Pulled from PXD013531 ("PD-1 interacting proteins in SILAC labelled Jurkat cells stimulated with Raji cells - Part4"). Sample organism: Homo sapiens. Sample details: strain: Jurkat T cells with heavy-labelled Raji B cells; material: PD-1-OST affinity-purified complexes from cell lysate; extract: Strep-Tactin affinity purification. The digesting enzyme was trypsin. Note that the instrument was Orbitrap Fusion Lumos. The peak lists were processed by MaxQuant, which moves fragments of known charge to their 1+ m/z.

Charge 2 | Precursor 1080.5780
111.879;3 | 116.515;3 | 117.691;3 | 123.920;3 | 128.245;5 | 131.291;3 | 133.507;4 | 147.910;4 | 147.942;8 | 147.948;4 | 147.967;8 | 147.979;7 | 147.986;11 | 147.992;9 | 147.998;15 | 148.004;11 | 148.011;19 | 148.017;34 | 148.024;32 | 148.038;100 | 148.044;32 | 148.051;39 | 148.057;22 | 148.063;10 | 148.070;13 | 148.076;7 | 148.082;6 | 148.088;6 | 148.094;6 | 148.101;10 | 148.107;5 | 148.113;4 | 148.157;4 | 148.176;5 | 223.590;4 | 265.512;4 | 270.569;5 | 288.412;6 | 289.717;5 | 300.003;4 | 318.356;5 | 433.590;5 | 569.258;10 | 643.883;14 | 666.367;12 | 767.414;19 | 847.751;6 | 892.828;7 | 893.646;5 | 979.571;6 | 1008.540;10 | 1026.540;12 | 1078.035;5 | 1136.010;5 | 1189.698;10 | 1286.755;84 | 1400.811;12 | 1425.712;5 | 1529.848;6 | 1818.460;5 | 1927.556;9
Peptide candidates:
  AAYPDLENPPLLVTPSQQAK[Label:13C(6)15N(2)] [90%]
Modifications: a heavy SILAC label on K20
Elemental formula: C91[13C]6H154N22[15N]2O31
Share of listed intensity explained: 24%
Backbone bonds with an ion: 7 of 19
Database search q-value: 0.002
Organism: Homo sapiens
Precursor neutral mass: 2159.141 Da
Residues whose order the peaks leave open: A1-L6, P10-L11, L12-V13, P15-K20
Fragment assignments: [(569.258, "int PDLEN"), (643.883, "y(12)++"), (666.367, "y(6)"), (767.414, "y(7)"), (979.571, "y(9)"), (1189.698, "y(11)"), (1286.755, "y(12)"), (1400.811, "y(13)"), (1529.848, "y(14)")]